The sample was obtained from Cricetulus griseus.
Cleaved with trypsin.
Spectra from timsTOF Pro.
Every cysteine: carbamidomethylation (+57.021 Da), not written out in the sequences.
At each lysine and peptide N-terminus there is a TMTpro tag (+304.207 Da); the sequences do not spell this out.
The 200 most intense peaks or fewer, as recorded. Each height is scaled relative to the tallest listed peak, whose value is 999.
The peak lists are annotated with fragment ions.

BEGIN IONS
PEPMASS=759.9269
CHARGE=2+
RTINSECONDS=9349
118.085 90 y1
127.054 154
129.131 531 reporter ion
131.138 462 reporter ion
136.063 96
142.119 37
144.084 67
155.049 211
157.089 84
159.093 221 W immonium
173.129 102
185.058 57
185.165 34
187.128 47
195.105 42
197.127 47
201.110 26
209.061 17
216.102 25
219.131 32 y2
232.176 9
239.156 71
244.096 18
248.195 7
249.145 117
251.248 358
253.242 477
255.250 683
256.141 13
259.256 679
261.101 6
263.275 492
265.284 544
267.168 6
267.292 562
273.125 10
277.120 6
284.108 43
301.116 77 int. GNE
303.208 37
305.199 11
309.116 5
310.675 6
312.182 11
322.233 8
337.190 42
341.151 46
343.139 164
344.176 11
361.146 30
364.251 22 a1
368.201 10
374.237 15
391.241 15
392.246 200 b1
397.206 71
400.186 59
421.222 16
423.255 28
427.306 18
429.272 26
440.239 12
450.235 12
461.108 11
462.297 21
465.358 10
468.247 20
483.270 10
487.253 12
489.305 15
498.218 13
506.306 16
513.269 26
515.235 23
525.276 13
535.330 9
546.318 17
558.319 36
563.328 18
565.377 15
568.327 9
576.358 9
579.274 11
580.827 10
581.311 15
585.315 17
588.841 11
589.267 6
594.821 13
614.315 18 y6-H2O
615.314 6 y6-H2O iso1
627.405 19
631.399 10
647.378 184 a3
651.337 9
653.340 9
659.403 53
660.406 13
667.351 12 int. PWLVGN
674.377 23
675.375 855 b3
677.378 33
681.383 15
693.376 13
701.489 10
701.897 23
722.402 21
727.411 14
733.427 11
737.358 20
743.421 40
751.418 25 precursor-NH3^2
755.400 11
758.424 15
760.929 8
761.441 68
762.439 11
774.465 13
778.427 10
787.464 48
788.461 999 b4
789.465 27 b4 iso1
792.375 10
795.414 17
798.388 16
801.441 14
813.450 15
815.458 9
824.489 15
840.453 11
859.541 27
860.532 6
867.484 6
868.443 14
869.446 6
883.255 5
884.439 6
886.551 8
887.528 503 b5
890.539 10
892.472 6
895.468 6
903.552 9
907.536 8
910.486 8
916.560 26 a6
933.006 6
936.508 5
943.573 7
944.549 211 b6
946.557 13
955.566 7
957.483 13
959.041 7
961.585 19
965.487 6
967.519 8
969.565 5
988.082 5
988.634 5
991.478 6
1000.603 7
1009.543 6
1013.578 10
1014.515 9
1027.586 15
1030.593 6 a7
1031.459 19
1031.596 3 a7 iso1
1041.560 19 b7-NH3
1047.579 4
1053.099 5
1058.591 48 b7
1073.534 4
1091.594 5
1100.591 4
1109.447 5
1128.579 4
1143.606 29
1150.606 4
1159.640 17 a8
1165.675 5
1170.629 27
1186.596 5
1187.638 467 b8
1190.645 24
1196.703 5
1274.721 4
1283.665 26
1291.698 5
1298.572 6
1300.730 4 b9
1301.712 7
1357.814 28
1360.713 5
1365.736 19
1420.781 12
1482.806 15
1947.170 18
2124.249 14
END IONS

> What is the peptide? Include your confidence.
  SPWLVGNELTV	99%

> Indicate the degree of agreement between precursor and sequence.
The m/z calculates to 759.9280, so the error is -1.4 ppm.

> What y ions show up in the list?
y1 and y2.

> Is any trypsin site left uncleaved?
No missed sites.